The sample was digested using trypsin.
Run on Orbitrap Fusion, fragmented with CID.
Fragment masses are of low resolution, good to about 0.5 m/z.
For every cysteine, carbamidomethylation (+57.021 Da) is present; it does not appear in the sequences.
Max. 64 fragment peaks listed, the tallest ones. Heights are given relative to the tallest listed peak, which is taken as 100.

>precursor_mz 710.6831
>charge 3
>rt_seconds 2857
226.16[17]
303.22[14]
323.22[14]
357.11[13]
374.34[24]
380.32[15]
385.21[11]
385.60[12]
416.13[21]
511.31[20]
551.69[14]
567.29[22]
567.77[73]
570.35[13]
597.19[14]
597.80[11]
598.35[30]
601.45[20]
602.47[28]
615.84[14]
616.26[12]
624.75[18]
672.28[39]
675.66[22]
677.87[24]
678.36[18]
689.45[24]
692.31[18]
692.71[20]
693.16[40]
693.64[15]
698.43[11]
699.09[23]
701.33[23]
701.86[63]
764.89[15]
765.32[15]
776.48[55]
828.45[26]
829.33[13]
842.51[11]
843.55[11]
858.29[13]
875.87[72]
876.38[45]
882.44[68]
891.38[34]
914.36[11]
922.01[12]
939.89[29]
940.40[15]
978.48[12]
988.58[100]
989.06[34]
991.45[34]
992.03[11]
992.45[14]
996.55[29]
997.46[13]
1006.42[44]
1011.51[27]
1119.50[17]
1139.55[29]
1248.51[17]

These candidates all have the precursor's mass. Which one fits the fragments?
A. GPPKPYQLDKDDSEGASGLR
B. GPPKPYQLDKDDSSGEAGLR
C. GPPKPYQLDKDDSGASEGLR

Option B, GPPKPYQLDKDDSSGEAGLR.

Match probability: 99%
Fragment assignments: b4+ (380.32), y4+ (416.13), y11++ (567.77), y6+ (602.47), b12++ (677.87), y7+ (689.45), b14++ (764.89), y8+ (776.48), b16++ (858.29), y16++ (875.87), y9+ (891.38), b18++ (922.01), y17++ (939.89), b19++ or b9-H2O+ (978.48), y18++ (988.58), b9+ (996.55), b9+ M+1 (997.46), y10+ (1006.42)